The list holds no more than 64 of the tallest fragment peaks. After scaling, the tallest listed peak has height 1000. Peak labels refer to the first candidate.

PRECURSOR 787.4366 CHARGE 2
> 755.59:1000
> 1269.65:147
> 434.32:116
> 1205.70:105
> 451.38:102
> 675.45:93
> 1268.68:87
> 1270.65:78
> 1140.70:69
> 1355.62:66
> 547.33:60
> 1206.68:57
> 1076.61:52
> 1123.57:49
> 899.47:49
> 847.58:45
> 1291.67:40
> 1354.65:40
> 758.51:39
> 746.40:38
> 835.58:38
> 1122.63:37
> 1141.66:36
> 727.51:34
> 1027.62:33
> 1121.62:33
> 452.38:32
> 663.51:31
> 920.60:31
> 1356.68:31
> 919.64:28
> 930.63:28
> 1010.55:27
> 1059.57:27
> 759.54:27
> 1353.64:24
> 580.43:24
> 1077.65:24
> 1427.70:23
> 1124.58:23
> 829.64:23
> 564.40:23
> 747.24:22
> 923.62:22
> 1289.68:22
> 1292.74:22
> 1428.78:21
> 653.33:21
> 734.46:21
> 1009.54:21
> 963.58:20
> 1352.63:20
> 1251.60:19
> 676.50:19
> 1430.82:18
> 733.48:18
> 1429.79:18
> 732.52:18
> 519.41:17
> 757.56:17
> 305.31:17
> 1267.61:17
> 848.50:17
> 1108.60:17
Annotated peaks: 434.32 [b1], 451.38 [y1], 452.38 [y1 M+1], 519.41 [a2], 547.33 [b2], 580.43 [y2], 675.45 [b3], 676.50 [b3 M+1], 727.51 [y3], 758.51 [b4-H2O], 829.64 [b5-H2O], 847.58 [b5], 848.50 [b5 M+1], 899.47 [y5], 1009.54 [y6-H2O], 1010.55 [y6-NH3], 1027.62 [y6], 1122.63 [y7-H2O], 1123.57 [b7], 1124.58 [b7 M+1], 1140.70 [y7], 1141.66 [y7 M+1]
Best hit: [+304.2054]-ELQTAM[+15.9949]EK[+304.2054] (0.99)
Monoisotopic mass: 1572.8643 Da | Bonds covered: 6 of 7 | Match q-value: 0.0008 | Source protein: MAGUK p55 subfamily member 2 (Mpp2, D3ZAA9) | Neutral mass: 1572.859 Da

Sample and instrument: Species sampled: Rattus rattus. The sample: material: INS-1E insulinoma cells; strain: INS-1E. Protein cleavage by trypsin. The instrument was LTQ Orbitrap Velos, and the fragmentation method was CID. Fragments were measured at unit resolution, so match them within 0.5 m/z.